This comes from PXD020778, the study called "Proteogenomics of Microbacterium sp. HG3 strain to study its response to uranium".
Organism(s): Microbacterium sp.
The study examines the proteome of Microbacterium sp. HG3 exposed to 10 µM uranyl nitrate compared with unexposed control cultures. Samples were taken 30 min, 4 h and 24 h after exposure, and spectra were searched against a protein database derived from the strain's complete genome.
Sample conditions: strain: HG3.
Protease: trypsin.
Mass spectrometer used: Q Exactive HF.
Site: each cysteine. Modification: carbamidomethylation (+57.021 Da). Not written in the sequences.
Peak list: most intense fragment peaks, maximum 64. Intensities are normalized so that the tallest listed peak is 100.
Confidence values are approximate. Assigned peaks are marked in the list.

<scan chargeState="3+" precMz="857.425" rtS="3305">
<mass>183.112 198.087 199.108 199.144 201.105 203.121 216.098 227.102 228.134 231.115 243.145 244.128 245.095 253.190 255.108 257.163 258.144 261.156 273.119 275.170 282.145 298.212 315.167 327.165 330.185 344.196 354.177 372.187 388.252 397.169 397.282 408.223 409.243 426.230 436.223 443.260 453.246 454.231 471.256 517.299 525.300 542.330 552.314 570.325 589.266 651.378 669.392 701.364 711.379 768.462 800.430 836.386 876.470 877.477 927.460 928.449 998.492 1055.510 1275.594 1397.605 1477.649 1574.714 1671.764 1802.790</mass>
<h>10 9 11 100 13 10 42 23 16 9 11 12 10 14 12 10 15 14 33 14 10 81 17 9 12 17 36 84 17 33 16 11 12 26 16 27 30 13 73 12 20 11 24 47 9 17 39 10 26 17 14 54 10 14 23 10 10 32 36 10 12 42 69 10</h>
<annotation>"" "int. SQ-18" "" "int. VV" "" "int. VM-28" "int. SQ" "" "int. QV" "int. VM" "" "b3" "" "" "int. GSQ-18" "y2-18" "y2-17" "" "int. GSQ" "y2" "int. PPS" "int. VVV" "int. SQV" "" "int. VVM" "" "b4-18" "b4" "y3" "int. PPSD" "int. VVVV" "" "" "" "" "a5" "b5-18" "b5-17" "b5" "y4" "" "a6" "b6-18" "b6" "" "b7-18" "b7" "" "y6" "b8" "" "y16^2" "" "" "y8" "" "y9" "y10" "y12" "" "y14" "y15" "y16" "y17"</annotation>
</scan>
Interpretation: VGSQVVVVMPPSDGYGASEGHELQK
Estimated confidence: 0.99
Monoisotopic mass: 2569.2483 Da; Intensity explained: 80%; Precursor neutral mass: 2569.253 Da